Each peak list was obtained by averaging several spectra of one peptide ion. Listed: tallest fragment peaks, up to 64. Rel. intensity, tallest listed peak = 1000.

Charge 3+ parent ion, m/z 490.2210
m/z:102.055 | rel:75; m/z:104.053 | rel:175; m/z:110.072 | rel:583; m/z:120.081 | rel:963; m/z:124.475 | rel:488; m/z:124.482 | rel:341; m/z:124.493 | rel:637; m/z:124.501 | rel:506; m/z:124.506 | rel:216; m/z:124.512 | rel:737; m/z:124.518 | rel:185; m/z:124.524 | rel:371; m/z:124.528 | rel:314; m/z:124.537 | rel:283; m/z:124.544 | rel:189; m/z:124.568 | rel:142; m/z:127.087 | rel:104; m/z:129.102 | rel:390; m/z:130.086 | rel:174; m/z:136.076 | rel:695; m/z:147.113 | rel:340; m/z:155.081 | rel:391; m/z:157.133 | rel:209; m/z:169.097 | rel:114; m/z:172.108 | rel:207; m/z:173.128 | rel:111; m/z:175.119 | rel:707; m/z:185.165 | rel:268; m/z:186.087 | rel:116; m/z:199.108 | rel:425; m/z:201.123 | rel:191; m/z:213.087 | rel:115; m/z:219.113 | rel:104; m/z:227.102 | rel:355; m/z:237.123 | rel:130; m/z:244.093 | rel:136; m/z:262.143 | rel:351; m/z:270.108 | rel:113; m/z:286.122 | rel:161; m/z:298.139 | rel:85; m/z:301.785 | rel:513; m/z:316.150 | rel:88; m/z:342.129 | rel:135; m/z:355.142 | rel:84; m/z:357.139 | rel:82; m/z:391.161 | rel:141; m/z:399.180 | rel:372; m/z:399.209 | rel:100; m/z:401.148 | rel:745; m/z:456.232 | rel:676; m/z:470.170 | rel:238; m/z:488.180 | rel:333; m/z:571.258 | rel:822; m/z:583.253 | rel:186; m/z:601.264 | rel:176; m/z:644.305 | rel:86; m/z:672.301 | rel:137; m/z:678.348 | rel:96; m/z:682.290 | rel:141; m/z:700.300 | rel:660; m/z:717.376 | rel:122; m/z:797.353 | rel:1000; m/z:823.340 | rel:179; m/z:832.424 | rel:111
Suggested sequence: PGMDSLAPEDGSHR
Probability correct: 0.99
Theoretical neutral mass: 1467.6412 Da | Species: Escherichia coli | Stretches of unproven order: P1-G2, S12-H13
Identified fragments:
m/z 797.353: y7
m/z 571.258: y5
m/z 401.148: b4
m/z 175.119: y1
m/z 456.232: y4
m/z 700.300: y6
m/z 110.072: Imm-H
m/z 199.108: internal-PE-CO
m/z 155.081: b2
m/z 399.180: y7++
m/z 227.102: internal-PE
m/z 488.180: b5
m/z 470.170: b5-H2O
m/z 201.123: internal-SL
m/z 583.253: b6-H2O
m/z 601.264: b6
m/z 104.053: Imm-M
m/z 286.122: b3
m/z 682.290: y6-H2O
m/z 672.301: b7
m/z 342.129: internal-PED
m/z 169.097: internal-AP
m/z 173.128: internal-SL-CO
m/z 127.087: a2
m/z 399.209: y3
m/z 316.150: internal-DSL
m/z 644.305: a7
m/z 298.139: internal-APE
m/z 102.055: Imm-E

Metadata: The sample originates from Escherichia coli. Tandem mass spectra were obtained by HCD.